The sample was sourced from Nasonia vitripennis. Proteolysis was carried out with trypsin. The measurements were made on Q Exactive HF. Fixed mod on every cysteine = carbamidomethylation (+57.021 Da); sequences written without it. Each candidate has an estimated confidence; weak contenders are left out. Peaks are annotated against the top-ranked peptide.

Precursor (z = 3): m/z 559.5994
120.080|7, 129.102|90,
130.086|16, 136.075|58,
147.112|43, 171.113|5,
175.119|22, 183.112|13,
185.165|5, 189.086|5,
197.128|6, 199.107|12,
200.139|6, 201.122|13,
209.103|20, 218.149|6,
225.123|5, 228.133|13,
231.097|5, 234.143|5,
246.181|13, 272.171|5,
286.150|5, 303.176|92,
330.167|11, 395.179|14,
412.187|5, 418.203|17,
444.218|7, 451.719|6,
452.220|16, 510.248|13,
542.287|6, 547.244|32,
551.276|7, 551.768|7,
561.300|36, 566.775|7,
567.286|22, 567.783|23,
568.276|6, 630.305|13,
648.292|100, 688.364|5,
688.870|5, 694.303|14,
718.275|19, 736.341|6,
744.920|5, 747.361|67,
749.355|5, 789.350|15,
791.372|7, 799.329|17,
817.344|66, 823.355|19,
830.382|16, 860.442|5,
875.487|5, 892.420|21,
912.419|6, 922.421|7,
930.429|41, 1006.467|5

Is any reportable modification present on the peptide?
No modification to report.

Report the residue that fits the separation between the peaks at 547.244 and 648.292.
With a residue mass of 101.048, threonine (T) matches the gap of 101.048.

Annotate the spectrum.
mz,ion
175.119,y1 +R
303.176,y2 +Q
418.203,y3 +D
547.244,y4 +E
648.292,y5 +T
747.361,y6 +V
860.442,y7 +I
718.275,b7
817.344,b8 +V
930.429,b9 +I
286.150,y2-NH3
799.329,b8-H2O
912.419,b9-H2O
789.350,a8
183.112,internal VT-H2O
201.122,internal VT
231.097,internal TE
330.167,internal VTE
136.075,Y immonium

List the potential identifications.
YGSGHTDVIVTEDQR, probability 0.99

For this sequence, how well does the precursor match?
The calculated value is m/z 559.6007, and the resulting error is -2.3 ppm.

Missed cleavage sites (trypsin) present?
No missed cleavages.

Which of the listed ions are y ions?
y1, y2, y3, y4, y5, y6 and y7.